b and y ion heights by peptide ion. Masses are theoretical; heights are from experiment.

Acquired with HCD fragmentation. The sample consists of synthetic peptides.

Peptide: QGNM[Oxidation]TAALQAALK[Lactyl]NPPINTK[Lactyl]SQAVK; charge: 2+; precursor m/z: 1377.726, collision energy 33
532.309 : 101 y5
803.372 : 67 b8
947.516 : 182 y8
1002.467 : 69 b10
1157.652 : 81 y10
1254.705 : 1000 y11
1368.748 : 240 y12
1568.864 : 69 y13
1681.948 : 82 y14

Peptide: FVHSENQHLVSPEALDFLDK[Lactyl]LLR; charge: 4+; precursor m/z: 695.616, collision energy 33
175.119 : 302 y1
247.144 : 20 b2
288.203 : 244 y2
301.205 : 18 y4 2+
358.719 : 23 y5 2+
384.203 : 156 b3
401.287 : 177 y3
415.261 : 52 y6 2+
426.879 : 5 b11 3+
459.230 : 8 b12 3+
471.235 : 23 b4
488.795 : 28 y7 2+
490.223 : 132 b8 2+
502.244 : 11 b13 3+
546.765 : 179 b9 2+
596.299 : 182 b10 2+
600.278 : 23 b5
601.403 : 358 y4
639.815 : 281 b11 2+
688.341 : 21 b12 2+
714.321 : 21 b6
716.430 : 1000 y5
751.417 : 8 y12 2+
752.863 : 417 b13 2+
788.381 : 355 b14 2+
829.514 : 570 y6
831.420 : 14 b21 3+
842.379 : 65 b7
844.923 : 46 b15 2+
902.437 : 332 b16 2+
975.971 : 60 b17 2+
976.583 : 372 y7
979.438 : 89 b8
1090.026 : 26 b19 2+
1091.609 : 435 y8
1092.522 : 91 b9
1190.084 : 9 b20 2+
1191.591 : 339 b10
1204.694 : 33 y9
1275.731 : 7 y10
1278.623 : 170 b11
1504.718 : 11 b13
1575.755 : 11 b14

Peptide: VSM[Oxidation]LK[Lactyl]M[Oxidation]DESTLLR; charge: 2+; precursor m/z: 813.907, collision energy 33
175.119 : 1000 y1
288.203 : 348 y2
334.143 : 145 b3
401.287 : 93 y3
502.335 : 67 y4
589.367 : 156 y5
718.409 : 218 y6
833.436 : 276 y7
980.472 : 948 y8
1180.588 : 347 y9
1293.672 : 200 y10

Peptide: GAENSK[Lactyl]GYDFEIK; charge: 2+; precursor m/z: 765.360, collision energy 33
129.066 : 279 b2
147.113 : 369 y1
258.108 : 137 b3
260.197 : 350 y2
372.151 : 47 b4
389.239 : 101 y3
459.183 : 95 b5
536.271 : 30 y8 2+
536.308 : 271 y4
651.335 : 272 y5
814.398 : 170 y6
871.420 : 1000 y7
1071.536 : 346 y8
1158.568 : 275 y9
1272.611 : 177 y10